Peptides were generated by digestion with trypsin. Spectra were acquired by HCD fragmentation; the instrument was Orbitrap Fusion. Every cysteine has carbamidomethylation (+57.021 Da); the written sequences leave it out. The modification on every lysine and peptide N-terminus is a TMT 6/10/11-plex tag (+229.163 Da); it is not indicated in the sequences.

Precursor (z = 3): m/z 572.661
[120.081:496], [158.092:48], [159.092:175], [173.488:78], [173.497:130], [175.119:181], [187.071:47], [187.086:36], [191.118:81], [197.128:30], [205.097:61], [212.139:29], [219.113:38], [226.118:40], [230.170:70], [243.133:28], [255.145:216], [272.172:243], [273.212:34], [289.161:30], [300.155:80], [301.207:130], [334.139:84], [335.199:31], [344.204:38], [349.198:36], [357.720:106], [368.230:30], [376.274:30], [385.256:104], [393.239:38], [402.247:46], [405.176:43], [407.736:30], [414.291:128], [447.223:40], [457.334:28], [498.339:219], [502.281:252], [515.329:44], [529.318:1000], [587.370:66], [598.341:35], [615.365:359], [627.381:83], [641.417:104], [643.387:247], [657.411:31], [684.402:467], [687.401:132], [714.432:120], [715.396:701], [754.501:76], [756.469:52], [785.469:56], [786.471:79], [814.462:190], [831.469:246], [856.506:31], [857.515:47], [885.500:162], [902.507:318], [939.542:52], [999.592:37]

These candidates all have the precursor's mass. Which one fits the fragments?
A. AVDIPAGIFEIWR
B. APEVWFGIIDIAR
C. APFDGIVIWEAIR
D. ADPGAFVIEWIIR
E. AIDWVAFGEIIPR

E = AIDWVAFGEIIPR. Per candidate, the matched b and y ions number 2 for A, 2 for B, 3 for C, 3 for D and 14 for E.

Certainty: near certain, 99%
Annotated peaks: 120.081: immonium F, 158.092: y1-NH3, 159.092: immonium W, 175.119: y1, 187.071: int. GE, 191.118: int. AF-CO, 205.097: int. FG, 219.113: int. AF, 230.170: cleaved tag, 243.133: int. EI, 255.145: y2-NH3, 272.172: y2, 273.212: a1, 300.155: int. GEI, 301.207: b1, 334.139: int. FGE, 368.230: y3-NH3, 385.256: y3, 405.176: int. AFGE, 414.291: b2, 447.223: int. FGEI, 498.339: y4, 529.318: b3, 627.381: y5, 684.402: y6, 687.401: a4, 715.396: b4, 786.471: a5, 814.462: b5, 831.469: y7, 885.500: b6, 902.507: y8
Another precursor seems to contribute: SANLVAATLGAILNR (3+), giving 289.161: y2, 402.247: y3, 502.281: b3, 515.329: y4, 615.365: b4, 643.387: y6, 714.432: b5, 756.469: y7, 785.469: b6, 856.506: b7, 857.515: y8, 999.592: y10